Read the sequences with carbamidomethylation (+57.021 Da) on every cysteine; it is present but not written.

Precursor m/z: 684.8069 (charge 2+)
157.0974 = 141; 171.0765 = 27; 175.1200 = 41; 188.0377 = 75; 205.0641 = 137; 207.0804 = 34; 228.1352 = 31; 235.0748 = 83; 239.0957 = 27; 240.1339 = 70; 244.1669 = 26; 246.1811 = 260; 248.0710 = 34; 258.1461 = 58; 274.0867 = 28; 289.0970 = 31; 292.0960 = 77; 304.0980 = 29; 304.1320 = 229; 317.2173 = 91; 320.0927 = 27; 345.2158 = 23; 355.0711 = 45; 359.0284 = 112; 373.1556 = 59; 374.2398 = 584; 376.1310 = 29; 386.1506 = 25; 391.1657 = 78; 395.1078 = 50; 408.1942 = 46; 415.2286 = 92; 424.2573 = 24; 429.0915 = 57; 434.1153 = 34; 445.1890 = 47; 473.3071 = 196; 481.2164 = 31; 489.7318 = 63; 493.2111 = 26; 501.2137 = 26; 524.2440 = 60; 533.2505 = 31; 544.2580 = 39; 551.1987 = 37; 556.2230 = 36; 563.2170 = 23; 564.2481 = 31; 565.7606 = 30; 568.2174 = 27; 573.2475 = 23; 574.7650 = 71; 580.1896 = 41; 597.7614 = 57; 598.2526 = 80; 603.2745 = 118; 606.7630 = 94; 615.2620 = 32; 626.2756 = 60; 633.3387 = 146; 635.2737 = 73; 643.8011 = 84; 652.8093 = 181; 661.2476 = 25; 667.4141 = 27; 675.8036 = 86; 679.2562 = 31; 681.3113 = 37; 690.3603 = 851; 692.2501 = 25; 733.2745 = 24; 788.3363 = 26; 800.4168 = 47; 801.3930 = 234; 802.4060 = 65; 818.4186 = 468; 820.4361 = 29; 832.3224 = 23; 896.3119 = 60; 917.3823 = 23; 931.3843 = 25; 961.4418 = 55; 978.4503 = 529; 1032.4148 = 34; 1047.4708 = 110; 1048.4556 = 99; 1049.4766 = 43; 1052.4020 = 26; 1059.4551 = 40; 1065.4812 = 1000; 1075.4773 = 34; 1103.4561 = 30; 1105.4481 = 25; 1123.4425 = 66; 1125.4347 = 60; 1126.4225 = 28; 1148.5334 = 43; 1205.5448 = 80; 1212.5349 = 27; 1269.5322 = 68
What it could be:
* VGM(ox)SCQGCVGAVK: 99%
Calculated monoisotopic mass: 1367.5996 Da; Mass error: -0.2 ppm; Share of listed intensity explained: 79%; Bonds covered: 11 of 12; Order not shown by the fragments: V12-K13
Annotation: b2+ 157.0974 | int. GM(ox) 205.0641 | int. M(ox)S-CO 207.0804 | int. VGA 228.1352 | int. M(ox)S 235.0748 | b3-CH4SO+ 240.1339 | y2+ 246.1811 | int. SC 248.0710 | int. GM(ox)S-H2O 274.0867 | int. CQ 289.0970 | int. GM(ox)S 292.0960 | b3+ 304.1320 | y3+ 317.2173 | b4-H2O+ 373.1556 | y4+ 374.2398 | int. SCQ 376.1310 | b4+ 391.1657 | int. M(ox)SC 395.1078 | int. QGCV 445.1890 | y5+ 473.3071 | y9-NH3++ 481.2164 | y9++ 489.7318 | y10-H2O++ 524.2440 | y10++ 533.2505 | b5+ 551.1987 | y11-CH4SO++ 574.7650 | y11-H2O++ 597.7614 | y11-NH3++ 598.2526 | y12-CH4SO++ 603.2745 | y11++ 606.7630 | y12-H2O++ 626.2756 | y6+ 633.3387 | y12++ 635.2737 | prec-CH4SO++ 652.8093 | b6-H2O+ 661.2476 | prec-H2O++ 675.8036 | b6+ 679.2562 | y7+ 690.3603 | y8-NH3+ 801.3930 | y8+ 818.4186 | b8+ 896.3119 | y9+ 978.4503 | y10-H2O+ 1047.4708 | y10-NH3+ 1048.4556 | b10+ 1052.4020 | y10+ 1065.4812 | b11+ 1123.4425 | y12-CH4SO+ 1205.5448 | y11+ 1212.5349 | y12+ 1269.5322

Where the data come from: The sample analysed here came from Nicotiana benthamiana. The sample: material: leaf; treatment: biotin labelling; extract: streptavidin enrichment of biotinylated proteins. Proteolytic enzyme: trypsin. How were the spectra acquired? On Q Exactive, using HCD.